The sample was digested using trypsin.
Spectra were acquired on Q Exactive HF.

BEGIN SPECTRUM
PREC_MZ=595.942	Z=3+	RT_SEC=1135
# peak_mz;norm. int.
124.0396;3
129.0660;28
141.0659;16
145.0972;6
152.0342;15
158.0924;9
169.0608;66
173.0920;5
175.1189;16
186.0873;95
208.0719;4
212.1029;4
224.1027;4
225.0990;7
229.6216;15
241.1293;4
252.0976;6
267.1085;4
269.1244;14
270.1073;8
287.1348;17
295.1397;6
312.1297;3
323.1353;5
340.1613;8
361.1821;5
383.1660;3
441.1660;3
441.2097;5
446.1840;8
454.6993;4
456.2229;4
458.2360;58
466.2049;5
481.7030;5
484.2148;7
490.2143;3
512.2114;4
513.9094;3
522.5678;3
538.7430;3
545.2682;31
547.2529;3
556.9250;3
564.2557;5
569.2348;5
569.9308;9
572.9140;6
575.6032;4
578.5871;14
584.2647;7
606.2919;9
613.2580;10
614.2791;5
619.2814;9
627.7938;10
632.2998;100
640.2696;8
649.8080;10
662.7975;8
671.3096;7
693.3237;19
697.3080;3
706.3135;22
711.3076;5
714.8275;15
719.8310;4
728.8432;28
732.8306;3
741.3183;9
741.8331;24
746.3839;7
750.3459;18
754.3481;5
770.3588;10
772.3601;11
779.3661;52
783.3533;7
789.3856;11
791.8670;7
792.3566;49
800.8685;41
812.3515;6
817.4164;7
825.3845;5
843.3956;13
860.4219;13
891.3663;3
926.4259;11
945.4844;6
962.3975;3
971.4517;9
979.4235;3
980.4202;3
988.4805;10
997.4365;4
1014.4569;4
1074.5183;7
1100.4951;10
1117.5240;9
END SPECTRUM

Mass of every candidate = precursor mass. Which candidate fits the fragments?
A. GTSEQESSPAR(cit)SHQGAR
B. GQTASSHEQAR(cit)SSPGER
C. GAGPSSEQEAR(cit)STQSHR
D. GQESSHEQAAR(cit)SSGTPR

Candidate B: GQTASSHEQAR(cit)SSPGER.

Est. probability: 0.90
Peak identities: 175.1189 -> y1; 361.1821 -> y3; 458.2360 -> y4; 229.6216 -> y4++; 545.2682 -> y5; 632.2998 -> y6; 789.3856 -> y7; 860.4219 -> y8; 988.4805 -> y9; 1117.5240 -> y10; 627.7938 -> y11++; 671.3096 -> y12++; 714.8275 -> y13++; 750.3459 -> y14++; 800.8685 -> y15++; 186.0873 -> b2; 287.1348 -> b3; 997.4365 -> b10; 741.8331 -> b15++; 441.2097 -> y4-NH3; 772.3601 -> y7-NH3; 843.3956 -> y8-NH3; 971.4517 -> y9-NH3; 1100.4951 -> y10-NH3; 619.2814 -> y11-NH3++; 662.7975 -> y12-NH3++; 706.3135 -> y13-NH3++; 791.8670 -> y15-H2O++; 792.3566 -> y15-NH3++; 169.0608 -> b2-NH3; 269.1244 -> b3-H2O; 270.1073 -> b3-NH3; 340.1613 -> b4-H2O; 454.6993 -> b9-H2O++; 979.4235 -> b10-H2O; 490.2143 -> b10-H2O++; 732.8306 -> b15-H2O++; 158.0924 -> a2; 145.0972 -> internal TA-CO; 173.0920 -> internal TA; 225.0990 -> internal SH; 267.1085 -> internal HE; 312.1297 -> internal SSH; 383.1660 -> internal ASSH; 466.2049 -> internal HEQA; 980.4202 -> b10-H2O M+1